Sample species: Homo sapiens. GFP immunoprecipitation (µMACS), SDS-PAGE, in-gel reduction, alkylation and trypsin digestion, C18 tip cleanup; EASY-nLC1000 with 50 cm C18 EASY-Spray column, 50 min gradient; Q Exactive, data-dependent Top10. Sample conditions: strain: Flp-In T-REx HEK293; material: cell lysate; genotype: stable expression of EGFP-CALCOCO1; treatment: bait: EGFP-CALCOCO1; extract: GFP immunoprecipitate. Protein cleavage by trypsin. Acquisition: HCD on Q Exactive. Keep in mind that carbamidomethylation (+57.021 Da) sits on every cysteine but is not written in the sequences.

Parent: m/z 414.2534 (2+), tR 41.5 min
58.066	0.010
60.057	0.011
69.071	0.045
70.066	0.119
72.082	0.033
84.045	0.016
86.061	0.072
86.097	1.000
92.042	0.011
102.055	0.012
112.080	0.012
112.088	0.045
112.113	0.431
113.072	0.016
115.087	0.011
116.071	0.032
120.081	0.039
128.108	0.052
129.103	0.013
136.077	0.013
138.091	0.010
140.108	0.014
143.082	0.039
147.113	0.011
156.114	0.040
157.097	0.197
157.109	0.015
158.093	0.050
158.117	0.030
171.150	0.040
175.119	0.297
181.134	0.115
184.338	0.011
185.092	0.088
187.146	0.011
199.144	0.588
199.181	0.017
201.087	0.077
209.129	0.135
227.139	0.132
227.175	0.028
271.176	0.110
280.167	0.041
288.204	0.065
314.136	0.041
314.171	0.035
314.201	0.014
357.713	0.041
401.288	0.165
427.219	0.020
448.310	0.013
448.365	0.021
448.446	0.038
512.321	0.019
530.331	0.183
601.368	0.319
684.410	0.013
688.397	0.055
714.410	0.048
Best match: TVPELIR [65%] / SIPELLR [25%]
More than one peptide fits the precursor and some of the fragments.
Ion assignments for the leading candidate: 70.066 = Imm-P, 72.082 = Imm-V, 84.045 = Imm-E-H2O, 86.097 = Imm-L/I, 102.055 = Imm-E, 112.088 = Imm-R-NH3, 157.109 = y1-H2O, 158.093 = y1-NH3, 175.119 = y1, 199.181 = int. LI-CO, 227.175 = int. LI, 271.176 = y2-NH3, 280.167 = b3-H2O, 288.204 = y2, 401.288 = y3, 427.219 = b4, 512.321 = y4-H2O, 530.331 = y4